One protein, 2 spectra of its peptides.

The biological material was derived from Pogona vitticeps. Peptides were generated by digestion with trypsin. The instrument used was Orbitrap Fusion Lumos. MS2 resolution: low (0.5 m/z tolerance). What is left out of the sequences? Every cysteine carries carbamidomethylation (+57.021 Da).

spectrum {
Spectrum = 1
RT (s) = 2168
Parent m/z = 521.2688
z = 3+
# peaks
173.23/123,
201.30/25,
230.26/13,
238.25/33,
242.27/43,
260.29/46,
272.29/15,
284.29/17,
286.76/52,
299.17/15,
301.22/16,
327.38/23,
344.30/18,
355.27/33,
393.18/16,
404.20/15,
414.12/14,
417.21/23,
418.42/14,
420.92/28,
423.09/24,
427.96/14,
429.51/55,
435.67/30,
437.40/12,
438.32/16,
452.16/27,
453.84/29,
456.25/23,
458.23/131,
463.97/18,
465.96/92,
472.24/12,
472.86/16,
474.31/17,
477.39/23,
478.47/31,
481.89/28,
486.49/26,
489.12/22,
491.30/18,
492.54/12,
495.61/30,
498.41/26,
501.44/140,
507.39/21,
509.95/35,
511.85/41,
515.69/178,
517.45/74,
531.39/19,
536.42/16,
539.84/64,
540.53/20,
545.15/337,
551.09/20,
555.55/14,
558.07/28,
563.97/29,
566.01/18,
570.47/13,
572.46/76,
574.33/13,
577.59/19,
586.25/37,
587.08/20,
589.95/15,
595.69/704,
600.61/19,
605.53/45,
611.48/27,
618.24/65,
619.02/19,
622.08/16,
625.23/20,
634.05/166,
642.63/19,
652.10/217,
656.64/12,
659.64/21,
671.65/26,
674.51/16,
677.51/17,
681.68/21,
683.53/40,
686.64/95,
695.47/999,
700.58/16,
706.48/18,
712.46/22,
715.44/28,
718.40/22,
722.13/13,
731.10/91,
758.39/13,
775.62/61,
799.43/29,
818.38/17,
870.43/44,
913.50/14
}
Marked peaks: 695.47 is y(14)(2+), 595.69 is y(12)(2+), 545.15 is y(11)(2+), 652.10 is y(13)(2+), 501.44 is y(10)(2+), 458.23 is y(14)-H2O(3+), 173.23 is b(2), 686.64 is y(14)-H2O(2+), 465.96 is y(9)(2+), 731.10 is y(15)(2+), 572.46 is y(5), 260.29 is b(3), 242.27 is b(3)-H2O, 355.27 is b(4)-H2O
Likeliest peptide: TASLTSAGSVDGSRPR (0.99)

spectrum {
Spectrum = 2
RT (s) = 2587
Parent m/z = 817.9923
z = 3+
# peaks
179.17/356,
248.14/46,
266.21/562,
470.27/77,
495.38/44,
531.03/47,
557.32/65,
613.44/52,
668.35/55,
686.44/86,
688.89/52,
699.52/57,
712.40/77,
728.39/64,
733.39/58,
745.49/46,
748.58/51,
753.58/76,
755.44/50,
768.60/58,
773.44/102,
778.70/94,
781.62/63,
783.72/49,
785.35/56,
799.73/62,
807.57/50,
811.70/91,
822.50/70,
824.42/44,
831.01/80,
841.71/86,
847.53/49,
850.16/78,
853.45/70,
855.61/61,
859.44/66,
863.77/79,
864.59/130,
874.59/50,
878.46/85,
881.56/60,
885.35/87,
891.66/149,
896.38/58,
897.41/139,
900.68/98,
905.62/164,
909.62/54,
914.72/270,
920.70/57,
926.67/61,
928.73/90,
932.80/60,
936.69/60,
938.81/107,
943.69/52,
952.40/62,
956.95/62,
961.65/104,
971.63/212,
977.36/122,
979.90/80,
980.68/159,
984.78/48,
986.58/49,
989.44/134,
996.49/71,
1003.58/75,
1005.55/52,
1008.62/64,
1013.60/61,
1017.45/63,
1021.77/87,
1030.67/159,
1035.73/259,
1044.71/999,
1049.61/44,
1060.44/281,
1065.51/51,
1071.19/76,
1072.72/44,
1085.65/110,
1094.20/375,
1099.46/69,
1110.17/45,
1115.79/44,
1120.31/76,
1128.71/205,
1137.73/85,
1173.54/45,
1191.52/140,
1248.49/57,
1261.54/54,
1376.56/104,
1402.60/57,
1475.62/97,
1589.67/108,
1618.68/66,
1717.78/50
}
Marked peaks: 1044.71 is b(19)(2+), 266.21 is y(2), 1094.20 is b(20)(2+), 179.17 is y(1), 1060.44 is b(10), 914.72 is b(17)(2+), 1035.73 is b(19)-H2O(2+), 1128.71 is b(21)-H2O(2+), 905.62 is b(17)-H2O(2+), 1191.52 is b(11), 989.44 is b(9), 977.36 is y(8), 1589.67 is b(15), 1376.56 is b(13), 773.44 is b(7), 1475.62 is b(14), 686.44 is b(6), 1137.73 is b(21)(2+), 979.90 is b(18)(2+), 470.27 is b(4), 557.32 is b(5), 1248.49 is b(12), 668.35 is b(6)-H2O, 1261.54 is y(11), 755.44 is b(7)-H2O, 248.14 is y(2)-H2O, 1173.54 is b(11)-H2O, 495.38 is b(9)(2+)
Likeliest peptide: ACTHSESSEAMGQVNHTMEVSC (0.99)

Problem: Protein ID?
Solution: Protein NDRG4 isoform X1 (NDRG4, A0ABM5EU35).

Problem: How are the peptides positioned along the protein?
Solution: TASLTSAGSVDGSRPR (366-381), ACTHSESSEAMGQVNHTMEVSC (382-403).

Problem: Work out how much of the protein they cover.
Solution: The protein has 403 residues and they cover 38 of them (9%).